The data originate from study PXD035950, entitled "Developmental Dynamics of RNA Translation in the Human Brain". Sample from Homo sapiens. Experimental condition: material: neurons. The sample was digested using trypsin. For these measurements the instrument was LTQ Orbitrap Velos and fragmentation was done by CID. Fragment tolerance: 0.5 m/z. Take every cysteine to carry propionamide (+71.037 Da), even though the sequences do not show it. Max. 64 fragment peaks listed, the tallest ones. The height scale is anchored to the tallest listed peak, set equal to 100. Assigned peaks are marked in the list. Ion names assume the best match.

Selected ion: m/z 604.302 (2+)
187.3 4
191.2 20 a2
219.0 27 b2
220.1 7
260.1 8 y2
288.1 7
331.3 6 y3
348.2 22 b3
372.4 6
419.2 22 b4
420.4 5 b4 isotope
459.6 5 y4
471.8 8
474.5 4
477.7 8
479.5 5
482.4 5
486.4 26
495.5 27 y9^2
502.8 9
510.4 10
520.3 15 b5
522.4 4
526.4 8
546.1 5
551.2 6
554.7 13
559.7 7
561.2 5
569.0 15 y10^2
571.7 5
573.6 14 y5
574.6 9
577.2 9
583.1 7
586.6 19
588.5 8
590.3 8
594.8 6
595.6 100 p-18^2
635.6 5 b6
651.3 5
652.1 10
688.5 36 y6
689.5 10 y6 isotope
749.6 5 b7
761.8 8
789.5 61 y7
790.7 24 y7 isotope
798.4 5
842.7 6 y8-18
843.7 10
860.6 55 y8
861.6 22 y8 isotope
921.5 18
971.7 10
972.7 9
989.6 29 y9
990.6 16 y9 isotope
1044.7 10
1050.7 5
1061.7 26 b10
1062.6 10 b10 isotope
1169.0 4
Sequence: AFEATDNQAIK
P(correct): 0.99
Other contenders: -
PTMs: none
Molecular formula: C52H82N14O19
Matched intensity: 66%
Cleavages seen: 10 of 10
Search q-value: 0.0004
Protein: Myotrophin (MTPN, P58546)
Position in protein: 104-114
Organism: Homo sapiens
Neutral mass: 1206.589 Da
Peptide ends: one end was not made by the enzyme